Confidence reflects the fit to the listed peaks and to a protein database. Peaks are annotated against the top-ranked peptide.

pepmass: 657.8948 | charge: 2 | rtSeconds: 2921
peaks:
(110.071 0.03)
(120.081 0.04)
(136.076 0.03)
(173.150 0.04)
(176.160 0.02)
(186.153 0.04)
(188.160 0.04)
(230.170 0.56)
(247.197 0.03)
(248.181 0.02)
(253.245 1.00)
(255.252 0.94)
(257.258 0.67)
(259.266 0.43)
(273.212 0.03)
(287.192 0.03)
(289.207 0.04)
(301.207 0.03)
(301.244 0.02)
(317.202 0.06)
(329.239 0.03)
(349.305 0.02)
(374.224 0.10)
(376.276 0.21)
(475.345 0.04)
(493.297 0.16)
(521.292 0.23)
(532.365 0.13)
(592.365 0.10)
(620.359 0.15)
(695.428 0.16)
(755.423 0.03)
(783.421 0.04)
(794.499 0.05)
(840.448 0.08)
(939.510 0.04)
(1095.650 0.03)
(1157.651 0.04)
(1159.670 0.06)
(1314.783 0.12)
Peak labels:
120.08	imm(F)
136.08	imm(Y)
230.17	intact tag
289.21	a1
317.20	b1
374.22	b2
376.28	y1
475.35	y2
493.30	a3
521.29	b3
532.37	y3
592.37	a4
620.36	b4
695.43	y4
755.42	a5
783.42	b5
794.50	y5
840.45	b6
939.51	b7
1314.78	precursor
Proposed sequence: (tmt)-SGFVYGVK(tmt) (firm)
Modified residues: a TMT 6/10/11-plex tag on the N-terminus and a TMT 6/10/11-plex tag on K8 | Precursor error: +0.1 ppm | Bond coverage: 7 of 7 | Precursor neutral mass: 1313.775 Da

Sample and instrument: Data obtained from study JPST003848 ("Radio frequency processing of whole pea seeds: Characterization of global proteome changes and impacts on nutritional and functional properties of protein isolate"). Organism(s): Lathyrus oleraceus subsp. oleraceus. Digestion protease: trypsin. The mass spectrometer used for acquisition was Q Exactive.